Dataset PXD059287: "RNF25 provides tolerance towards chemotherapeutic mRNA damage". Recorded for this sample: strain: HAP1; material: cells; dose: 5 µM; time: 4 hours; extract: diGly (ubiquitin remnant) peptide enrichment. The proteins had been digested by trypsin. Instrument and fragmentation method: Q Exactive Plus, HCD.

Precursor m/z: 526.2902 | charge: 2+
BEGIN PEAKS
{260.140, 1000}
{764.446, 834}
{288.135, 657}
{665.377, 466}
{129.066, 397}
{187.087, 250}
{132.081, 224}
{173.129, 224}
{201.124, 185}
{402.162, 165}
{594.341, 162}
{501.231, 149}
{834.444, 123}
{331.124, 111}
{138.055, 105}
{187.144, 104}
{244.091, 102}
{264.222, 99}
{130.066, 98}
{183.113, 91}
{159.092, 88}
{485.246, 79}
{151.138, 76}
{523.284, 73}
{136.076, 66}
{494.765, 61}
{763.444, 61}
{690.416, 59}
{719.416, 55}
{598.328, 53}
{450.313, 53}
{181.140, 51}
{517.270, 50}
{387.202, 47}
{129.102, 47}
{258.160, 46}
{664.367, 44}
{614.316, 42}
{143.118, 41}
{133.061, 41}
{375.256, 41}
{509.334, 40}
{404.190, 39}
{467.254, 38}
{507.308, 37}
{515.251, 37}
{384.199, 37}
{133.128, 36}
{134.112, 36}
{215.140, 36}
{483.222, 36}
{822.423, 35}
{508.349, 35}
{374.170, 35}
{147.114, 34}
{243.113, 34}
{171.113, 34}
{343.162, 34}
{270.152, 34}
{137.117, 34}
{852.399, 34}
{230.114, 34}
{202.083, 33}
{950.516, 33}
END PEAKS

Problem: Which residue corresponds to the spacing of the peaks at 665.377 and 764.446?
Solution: gap=99.069; residue=valine (V); residue mass=99.068

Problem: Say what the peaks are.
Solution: 133.128 is y1-H2O | 134.112 is y1-NH3 | 143.118 is VA-CO internal | 151.138 is y1 | 159.092 is imm(W) | 171.113 is VA internal | 202.083 is SN internal | 244.091 is NE internal | 260.140 is a2 | 264.222 is y2 | 288.135 is b2 | 331.124 is SNE internal | 375.256 is y3-H2O | 387.202 is b3 | 402.162 is ASNE internal | 467.254 is y8-NH3 2+ | 507.308 is y4 | 594.341 is y5 | 665.377 is y6 | 764.446 is y7

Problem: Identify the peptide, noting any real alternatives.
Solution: TWVASNEIK(+4.03) 99%

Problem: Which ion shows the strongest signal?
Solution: It is a2 at m/z 260.140: the first 2 residues (TW), charge 1+, minus CO.

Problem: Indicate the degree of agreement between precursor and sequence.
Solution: Compared with the calculated m/z (526.2897), the error amounts to +1.0 ppm.